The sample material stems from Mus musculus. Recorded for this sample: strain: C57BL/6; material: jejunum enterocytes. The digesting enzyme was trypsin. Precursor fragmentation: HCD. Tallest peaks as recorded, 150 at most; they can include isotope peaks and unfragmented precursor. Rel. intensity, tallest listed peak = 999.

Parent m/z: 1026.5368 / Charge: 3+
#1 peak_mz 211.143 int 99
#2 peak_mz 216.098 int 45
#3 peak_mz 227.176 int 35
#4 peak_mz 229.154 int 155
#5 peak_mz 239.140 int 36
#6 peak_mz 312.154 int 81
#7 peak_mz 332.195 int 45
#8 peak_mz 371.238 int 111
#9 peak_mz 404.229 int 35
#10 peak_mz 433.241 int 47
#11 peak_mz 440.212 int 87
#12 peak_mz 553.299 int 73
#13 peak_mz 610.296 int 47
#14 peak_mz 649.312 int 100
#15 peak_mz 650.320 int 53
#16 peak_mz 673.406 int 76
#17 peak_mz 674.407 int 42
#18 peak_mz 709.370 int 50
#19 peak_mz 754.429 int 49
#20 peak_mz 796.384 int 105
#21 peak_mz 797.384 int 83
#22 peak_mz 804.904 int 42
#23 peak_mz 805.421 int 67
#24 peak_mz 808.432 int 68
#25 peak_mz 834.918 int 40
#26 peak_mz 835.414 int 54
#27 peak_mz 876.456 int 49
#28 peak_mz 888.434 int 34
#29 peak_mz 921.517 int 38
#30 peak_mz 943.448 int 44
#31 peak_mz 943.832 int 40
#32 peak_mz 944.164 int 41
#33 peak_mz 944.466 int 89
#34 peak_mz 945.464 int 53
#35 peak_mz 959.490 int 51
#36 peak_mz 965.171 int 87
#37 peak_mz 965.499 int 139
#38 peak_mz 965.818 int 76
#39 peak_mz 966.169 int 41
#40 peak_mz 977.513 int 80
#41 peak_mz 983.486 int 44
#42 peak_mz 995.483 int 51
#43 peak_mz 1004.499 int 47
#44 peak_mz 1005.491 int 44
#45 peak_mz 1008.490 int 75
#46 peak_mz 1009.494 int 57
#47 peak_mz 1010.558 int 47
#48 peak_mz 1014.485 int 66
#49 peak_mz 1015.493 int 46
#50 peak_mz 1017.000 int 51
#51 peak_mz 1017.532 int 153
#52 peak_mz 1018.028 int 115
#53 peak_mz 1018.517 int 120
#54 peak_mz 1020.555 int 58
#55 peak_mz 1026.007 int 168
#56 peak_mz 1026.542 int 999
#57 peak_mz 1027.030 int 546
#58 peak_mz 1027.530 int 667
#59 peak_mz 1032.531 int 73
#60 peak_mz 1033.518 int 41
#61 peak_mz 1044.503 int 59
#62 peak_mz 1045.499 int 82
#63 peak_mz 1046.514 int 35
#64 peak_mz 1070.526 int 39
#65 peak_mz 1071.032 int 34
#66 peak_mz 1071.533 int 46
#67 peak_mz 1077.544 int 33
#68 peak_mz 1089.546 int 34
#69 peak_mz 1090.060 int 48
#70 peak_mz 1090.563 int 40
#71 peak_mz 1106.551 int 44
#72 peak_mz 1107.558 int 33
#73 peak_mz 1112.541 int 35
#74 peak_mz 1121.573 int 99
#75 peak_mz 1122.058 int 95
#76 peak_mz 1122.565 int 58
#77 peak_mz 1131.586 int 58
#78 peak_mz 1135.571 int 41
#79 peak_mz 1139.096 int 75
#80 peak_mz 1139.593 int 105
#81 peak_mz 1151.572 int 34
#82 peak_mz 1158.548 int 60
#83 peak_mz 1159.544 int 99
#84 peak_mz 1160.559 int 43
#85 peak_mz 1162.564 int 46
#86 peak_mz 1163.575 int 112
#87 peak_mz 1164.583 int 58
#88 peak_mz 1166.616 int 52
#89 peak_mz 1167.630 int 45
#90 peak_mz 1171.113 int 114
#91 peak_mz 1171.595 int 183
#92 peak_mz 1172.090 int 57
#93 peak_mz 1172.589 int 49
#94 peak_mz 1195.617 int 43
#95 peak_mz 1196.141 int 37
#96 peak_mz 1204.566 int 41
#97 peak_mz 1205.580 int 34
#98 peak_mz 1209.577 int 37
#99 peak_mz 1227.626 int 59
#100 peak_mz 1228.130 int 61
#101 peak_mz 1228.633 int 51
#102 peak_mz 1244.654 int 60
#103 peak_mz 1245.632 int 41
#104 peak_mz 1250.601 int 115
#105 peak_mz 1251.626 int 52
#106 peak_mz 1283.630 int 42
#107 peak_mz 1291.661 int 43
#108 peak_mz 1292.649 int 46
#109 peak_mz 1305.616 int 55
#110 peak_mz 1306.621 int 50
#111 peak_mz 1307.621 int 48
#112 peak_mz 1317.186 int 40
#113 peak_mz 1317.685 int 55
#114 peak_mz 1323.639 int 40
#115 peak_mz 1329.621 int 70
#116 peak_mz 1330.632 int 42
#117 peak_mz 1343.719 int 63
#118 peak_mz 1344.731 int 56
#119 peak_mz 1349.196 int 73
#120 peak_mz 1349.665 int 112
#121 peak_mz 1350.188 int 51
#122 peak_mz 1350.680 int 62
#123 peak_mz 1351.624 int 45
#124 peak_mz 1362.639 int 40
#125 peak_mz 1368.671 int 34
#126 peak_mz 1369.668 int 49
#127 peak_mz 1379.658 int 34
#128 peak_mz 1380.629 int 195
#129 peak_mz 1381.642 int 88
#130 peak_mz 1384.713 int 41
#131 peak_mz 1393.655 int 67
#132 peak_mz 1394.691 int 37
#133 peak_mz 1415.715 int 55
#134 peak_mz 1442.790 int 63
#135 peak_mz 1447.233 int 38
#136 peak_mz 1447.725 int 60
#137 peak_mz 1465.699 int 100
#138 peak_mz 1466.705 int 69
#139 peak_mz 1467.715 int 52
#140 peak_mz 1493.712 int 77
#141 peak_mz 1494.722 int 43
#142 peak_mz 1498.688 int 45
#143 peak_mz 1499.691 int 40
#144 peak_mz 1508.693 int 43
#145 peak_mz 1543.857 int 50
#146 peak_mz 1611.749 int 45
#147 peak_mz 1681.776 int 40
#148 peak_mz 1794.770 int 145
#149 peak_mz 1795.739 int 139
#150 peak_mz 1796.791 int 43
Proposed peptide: IAPVDQIVTLMLDHM(+15.99)TNTSNIFHVPVR (very likely, 85%); or IAPVDQIVTLM(+15.99)LDHMTNTSNIFHVPVR (long shot, 5%)
Molecular formula: C136H221N37O40S2
Theoretical neutral mass: 3076.5838 Da
Precursor mass error: +1.5 ppm
Matched intensity: 11%
Bond coverage: 11 of 26
Protein: Triokinase/FMN cyclase (Tkfc, Q8VC30)
Position in protein: 231-257
Fragment annotation (first sequence): 1171.11 y(20)^2+, 371.24 y(3), 1139.59 y(20)-CH4SO^2+ isotope, 1121.57 y(19)^2+, 1139.10 y(20)-CH4SO^2+, 1349.20 y(23)^2+, 1014.49 y(17)^2+, 1228.13 y(21)^2+ isotope, 1447.73 y(25)^2+ isotope, 1227.63 y(21)^2+, 835.41 y(14)^2+ isotope, 1228.63 y(21)^2+ 2nd isotope, 754.43 y(6), 1162.56 b(21)^2+, 1291.66 y(22)^2+, 1384.71 y(12), 834.92 y(14)^2+, 1447.23 y(25)^2+, 1112.54 y(19)-H2O^2+